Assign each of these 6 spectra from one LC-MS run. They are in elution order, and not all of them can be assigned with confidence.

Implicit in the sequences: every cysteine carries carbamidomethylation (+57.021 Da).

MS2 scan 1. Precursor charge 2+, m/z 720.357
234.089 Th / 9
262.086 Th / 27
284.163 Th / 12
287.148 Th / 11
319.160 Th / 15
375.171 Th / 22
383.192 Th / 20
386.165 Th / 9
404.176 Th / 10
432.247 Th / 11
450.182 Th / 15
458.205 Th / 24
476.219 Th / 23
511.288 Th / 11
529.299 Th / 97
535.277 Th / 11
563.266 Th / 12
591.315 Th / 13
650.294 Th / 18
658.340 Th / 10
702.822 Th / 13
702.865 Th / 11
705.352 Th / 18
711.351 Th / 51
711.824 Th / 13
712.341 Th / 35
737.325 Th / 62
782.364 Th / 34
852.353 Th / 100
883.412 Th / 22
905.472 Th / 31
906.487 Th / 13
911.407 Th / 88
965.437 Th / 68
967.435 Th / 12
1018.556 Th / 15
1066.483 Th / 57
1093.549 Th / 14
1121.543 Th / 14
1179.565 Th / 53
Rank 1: FREFMAEPIGDK, probability 0.45; alternatively FREFMAEPLGDK, probability 0.45
The I/L forms fit the peaks equally well.
Identified fragments under the best match: 287.148 [b2-NH3], 319.160 [y3], 383.192 [int(PIGD)], 432.247 [y4], 511.288 [y5-H2O], 529.299 [y5], 563.266 [b4-NH3], 658.340 [y6], 711.351 [p-H2O++], 782.364 [b6], 883.412 [a7], 911.407 [b7], 1093.549 [a9], 1121.543 [b9]

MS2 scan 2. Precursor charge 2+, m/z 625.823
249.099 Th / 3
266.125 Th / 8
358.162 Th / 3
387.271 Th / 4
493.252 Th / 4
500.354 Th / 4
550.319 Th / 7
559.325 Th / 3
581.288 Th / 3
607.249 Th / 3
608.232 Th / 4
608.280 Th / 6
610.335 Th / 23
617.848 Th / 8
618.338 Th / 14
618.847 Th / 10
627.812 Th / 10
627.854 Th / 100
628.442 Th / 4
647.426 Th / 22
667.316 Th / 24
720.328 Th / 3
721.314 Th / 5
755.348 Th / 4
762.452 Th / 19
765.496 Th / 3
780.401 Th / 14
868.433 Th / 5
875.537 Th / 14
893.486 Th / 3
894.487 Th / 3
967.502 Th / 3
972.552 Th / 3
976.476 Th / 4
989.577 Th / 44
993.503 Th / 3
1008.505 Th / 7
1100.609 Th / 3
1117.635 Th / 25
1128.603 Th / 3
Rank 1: ELDLISNQYR, probability 0.90
Mods: none
Matched intensity: 13%
Identified fragments: 358.162 [b3], 667.316 [y5], 780.401 [y6], 893.486 [y7], 894.487 [y7 isotope], 1008.505 [y8]

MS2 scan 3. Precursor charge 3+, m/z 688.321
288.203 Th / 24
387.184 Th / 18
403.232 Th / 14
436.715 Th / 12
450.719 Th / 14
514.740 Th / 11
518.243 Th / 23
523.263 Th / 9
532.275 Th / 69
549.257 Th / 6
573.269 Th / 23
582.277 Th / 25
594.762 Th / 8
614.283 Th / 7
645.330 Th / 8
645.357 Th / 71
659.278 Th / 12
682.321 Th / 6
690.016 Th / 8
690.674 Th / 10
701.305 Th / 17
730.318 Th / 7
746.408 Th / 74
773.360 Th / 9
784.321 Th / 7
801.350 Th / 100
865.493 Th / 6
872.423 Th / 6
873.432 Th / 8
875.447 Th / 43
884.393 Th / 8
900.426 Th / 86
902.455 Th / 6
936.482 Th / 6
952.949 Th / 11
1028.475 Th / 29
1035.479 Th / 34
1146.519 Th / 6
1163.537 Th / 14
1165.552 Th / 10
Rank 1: SADYHNLVQCETLEDLR, probability 0.99
Mods: only the fixed ones
Matched intensity: 83%
Identified fragments: 288.203 [y2], 403.232 [y3], 450.719 [b8++], 514.740 [b9++], 518.243 [y8++], 532.275 [y4], 573.269 [y9-H2O++], 582.277 [y9++], 594.762 [b10++], 645.357 [y5], 659.278 [b11++], 682.321 [p-H2O+++], 746.408 [y6], 773.360 [a7], 784.321 [b7-NH3], 801.350 [b7], 872.423 [a8], 875.447 [y7], 900.426 [b8], 952.949 [y15++], 1028.475 [b9], 1035.479 [y8], 1146.519 [y9-NH3], 1163.537 [y9]

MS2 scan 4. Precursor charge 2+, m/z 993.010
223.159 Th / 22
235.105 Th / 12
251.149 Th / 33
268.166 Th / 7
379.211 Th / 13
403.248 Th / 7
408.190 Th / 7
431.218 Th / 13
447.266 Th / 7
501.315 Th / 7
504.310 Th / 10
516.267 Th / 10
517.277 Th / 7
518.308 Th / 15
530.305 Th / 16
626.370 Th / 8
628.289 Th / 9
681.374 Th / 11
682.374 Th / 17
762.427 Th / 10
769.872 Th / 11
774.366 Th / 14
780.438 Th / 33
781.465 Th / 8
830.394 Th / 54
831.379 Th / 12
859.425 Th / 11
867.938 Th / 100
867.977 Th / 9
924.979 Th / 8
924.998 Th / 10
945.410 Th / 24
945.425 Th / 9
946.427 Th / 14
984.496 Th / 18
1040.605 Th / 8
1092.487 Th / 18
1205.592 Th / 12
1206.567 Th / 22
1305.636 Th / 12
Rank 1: HLPVAYVLFDGEQHGFR, probability 0.99
Mods: none
Matched intensity: 64%
Identified fragments: 223.159 [a2], 251.149 [b2], 268.166 [int(PVA)], 379.211 [y3], 447.266 [b4], 516.267 [y4], 518.308 [b5], 681.374 [b6], 762.427 [b7-H2O], 769.872 [y13++], 780.438 [b7], 830.394 [y7], 859.425 [y15-NH3++], 867.938 [y15++], 945.410 [y8], 984.496 [p-NH3++], 1040.605 [b9], 1092.487 [y9], 1205.592 [y10]

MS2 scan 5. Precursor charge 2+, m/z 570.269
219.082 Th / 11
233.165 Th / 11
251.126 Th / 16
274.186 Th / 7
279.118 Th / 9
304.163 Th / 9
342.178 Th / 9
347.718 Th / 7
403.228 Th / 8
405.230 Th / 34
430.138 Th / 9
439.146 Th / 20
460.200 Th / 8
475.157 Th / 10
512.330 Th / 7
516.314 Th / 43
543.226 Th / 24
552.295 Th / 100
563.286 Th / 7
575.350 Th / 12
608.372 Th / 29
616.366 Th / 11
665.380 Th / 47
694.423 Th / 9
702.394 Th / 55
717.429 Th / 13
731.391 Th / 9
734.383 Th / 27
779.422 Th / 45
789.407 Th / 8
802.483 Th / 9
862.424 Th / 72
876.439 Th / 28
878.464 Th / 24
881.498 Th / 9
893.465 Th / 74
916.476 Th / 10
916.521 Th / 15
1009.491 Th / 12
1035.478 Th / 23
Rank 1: DMNNLFMVR, probability 0.99
Mods: none
Matched intensity: 41%
Identified fragments: 219.082 [a2], 274.186 [y2], 342.178 [int(NNL)], 405.230 [y3], 475.157 [b4], 552.295 [y4], 665.380 [y5], 779.422 [y6], 876.439 [y7-NH3], 893.465 [y7]
Probable second peptide in the scan: MFCWLVER (2+, m/z 570.77): 304.163 [y2], 403.228 [y3], 439.146 [b3], 516.314 [y4], 702.394 [y5], 862.424 [y6], 1009.491 [y7]

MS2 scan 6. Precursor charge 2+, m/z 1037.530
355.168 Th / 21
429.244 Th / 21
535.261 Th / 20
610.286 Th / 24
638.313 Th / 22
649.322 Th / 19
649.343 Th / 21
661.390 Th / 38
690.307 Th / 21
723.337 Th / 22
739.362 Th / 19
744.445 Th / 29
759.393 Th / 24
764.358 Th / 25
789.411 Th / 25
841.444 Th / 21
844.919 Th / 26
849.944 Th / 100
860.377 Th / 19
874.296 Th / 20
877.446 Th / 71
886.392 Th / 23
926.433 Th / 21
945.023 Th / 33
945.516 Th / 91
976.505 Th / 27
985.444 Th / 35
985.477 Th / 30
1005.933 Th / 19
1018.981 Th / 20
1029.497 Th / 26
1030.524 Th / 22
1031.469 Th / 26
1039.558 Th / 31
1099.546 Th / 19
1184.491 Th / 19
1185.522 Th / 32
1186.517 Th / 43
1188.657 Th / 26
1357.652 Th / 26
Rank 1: FLDPYSYVLVIDAGSTGTR, probability 0.65; alternatively FLDPYSYVLVLDAGSTGTR, probability 0.25
The I/L forms fit the peaks equally well.
Identified fragments under the best match: 610.286 [int(PYSYV)], 649.322 [y7], 723.337 [b6], 764.358 [y8], 849.944 [y16++], 877.446 [y9], 886.392 [b7], 976.505 [y10], 985.477 [b8], 1188.657 [y12]

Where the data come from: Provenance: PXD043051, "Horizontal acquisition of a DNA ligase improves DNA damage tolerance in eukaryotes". Sampled organism(s): Adineta vaga. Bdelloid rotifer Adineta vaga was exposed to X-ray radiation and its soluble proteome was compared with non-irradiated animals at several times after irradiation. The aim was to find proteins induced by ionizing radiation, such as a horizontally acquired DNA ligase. Sample conditions: material: whole animal soluble protein extract. Proteolytic enzyme: trypsin. Which instrument? timsTOF Pro.